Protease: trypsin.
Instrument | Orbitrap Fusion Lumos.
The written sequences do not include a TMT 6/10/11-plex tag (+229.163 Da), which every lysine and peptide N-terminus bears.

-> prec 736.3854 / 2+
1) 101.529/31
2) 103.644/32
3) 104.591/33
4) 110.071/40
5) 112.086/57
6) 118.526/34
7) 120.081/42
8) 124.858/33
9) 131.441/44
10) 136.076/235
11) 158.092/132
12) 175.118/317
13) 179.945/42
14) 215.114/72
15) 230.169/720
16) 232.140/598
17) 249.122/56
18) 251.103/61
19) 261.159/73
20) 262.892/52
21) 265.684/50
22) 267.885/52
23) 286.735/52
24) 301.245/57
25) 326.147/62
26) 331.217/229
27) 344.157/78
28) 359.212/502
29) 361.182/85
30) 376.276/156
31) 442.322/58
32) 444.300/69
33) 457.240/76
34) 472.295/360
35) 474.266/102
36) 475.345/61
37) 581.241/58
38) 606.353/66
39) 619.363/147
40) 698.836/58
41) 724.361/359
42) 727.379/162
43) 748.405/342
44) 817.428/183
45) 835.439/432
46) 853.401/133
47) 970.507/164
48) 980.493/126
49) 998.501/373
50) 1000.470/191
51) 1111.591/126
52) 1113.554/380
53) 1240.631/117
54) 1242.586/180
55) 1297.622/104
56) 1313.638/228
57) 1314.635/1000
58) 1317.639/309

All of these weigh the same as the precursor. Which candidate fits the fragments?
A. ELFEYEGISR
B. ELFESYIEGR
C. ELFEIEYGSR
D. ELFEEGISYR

B
The b and y ions that match come to 9 for A, 16 for B, 9 for C and 9 for D.

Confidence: 99%
Matched peaks: 175.118 y1 +R, 232.140 y2 +G, 361.182 y3 +E, 474.266 y4 +I, 724.361 y6 +SY, 853.401 y7 +E, 1000.470 y8 +F, 1113.554 y9 +L, 359.212 b1 +E, 472.295 b2 +L, 619.363 b3 +F, 748.405 b4 +E, 835.439 b5 +S, 998.501 b6 +Y, 1111.591 b7 +I, 1240.631 b8 +E, 158.092 y1-17, 215.114 y2-17, 344.157 y3-17, 457.240 y4-17, 817.428 b5-18, 980.493 b6-18, 331.217 a1, 444.300 a2, 970.507 a6, 727.379 parent-18^2, 251.103 SY internal, 261.159 LF internal, 112.086 immonium R-17, 120.081 immonium F, 136.076 immonium Y, 230.169 tag ion